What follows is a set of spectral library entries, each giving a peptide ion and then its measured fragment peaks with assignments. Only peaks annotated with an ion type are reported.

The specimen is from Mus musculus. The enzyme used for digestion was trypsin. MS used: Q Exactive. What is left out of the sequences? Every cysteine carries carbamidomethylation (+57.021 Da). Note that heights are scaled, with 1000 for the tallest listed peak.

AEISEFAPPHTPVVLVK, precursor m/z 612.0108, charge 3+
129.103:257 [y1-H2O]
130.087:188 [y1-NH3]
147.113:324 [y1]
173.092:723 [a2]
173.129:208 [internal IS-CO]
183.113:89 [internal IS-H2O]
189.087:146 [internal SE-CO]
197.129:111 [internal PV]
201.087:1000 [b2]
201.123:213 [internal IS]
217.082:384 [internal SE]
235.120:147 [internal PH]
239.114:75 [internal HT]
246.181:151 [y2]
359.265:77 [y3]
364.151:322 [internal SEF]
433.220:106 [internal PPHT]
435.187:115 [internal SEFA]
437.780:132 [y8-H2O++]
446.785:135 [y8++]
486.307:96 [y9-H2O++]
495.311:120 [y9++]
543.838:736 [y10++]
579.356:92 [y11++]
654.460:221 [y6]
755.500:133 [y7]
892.564:102 [y8]
989.612:216 [y9]
1086.669:339 [y10]
Assignment confidence: high, 99%